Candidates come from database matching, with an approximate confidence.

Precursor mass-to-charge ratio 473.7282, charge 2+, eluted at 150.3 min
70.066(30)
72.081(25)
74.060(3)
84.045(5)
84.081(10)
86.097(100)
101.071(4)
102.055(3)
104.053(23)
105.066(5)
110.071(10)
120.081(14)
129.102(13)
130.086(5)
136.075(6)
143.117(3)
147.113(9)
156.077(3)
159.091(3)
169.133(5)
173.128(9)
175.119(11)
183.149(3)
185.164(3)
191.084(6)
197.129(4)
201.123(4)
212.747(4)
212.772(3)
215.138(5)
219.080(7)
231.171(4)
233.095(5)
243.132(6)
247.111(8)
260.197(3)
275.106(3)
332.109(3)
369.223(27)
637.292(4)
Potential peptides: no peptide assigned
Precursor neutral mass: 945.442 Da

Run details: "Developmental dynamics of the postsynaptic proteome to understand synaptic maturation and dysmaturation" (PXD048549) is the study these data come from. The study's record names Callithrix jacchus and Mus musculus. The protease here was trypsin. Instrument and fragmentation method: Q Exactive HF-X, HCD.